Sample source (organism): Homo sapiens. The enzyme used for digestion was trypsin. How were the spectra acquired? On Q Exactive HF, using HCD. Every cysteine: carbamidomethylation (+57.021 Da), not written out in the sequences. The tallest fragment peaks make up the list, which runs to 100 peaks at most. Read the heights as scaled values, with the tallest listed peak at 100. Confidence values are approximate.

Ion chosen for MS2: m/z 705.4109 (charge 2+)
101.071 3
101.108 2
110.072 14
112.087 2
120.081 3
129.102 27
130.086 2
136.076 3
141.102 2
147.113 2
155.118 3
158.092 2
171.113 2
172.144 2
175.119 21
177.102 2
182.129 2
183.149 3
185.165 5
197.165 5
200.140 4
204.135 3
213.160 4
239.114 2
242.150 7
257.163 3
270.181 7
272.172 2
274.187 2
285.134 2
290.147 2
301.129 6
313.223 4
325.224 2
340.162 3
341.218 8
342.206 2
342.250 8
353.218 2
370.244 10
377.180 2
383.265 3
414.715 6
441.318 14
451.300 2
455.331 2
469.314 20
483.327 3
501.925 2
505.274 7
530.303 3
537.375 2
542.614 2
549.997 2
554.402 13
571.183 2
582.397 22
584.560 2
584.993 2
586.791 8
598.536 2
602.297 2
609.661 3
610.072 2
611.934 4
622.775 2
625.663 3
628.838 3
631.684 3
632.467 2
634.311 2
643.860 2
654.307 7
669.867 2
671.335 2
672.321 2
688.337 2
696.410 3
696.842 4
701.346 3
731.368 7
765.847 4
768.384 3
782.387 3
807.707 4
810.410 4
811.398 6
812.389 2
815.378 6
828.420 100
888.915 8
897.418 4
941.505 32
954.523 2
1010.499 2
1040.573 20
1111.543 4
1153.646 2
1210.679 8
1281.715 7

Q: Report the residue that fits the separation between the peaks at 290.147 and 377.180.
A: The gap is 87.033, which matches serine (S), residue mass 87.032.

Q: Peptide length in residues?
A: 13 residues.

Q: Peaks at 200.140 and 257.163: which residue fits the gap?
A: The gap comes to 57.023. The residue that fits is glycine (G), residue mass 57.021.

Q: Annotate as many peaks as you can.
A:
* 175.119 = y1 +R
* 290.147 = y2 +D
* 377.180 = y3 +S
* 505.274 = y4 +K
* 634.311 = y5 +E
* 731.368 = y6 +P
* 828.420 = y7 +P
* 414.715 = y7++
* 941.505 = y8 +I
* 1040.573 = y9 +V
* 1210.679 = y11 +GL
* 1281.715 = y12 +A
* 200.140 = b2 +KA
* 257.163 = b3 +G
* 370.244 = b4 +L
* 469.314 = b5 +V
* 582.397 = b6 +I
* 158.092 = y1-NH3
* 810.410 = y7-H2O
* 811.398 = y7-NH3
* 182.129 = b2-H2O
* 353.218 = b4-NH3
* 451.300 = b5-H2O
* 101.108 = a1
* 172.144 = a2
* 342.250 = a4
* 441.318 = a5
* 554.402 = a6
* 696.410 = precursor-H2O++
* 171.113 = GL internal
* 185.165 = LV-CO internal
* 213.160 = LV internal
* 242.150 = AGL internal
* 270.181 = GLV internal
* 341.218 = AGLV internal
* 383.265 = GLVI internal
* 654.307 = PPEKSD internal
* 112.087 = imm(R-NH3)

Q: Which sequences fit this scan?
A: KAGLVIPPEKSDR
Posterior probability: 99%

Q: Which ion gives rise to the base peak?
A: The ion y7 gives the peak at m/z 828.420; it corresponds to the last 7 residues (PPEKSDR), charge 1+.

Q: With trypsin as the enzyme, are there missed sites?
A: missed=2; after K1 and K10.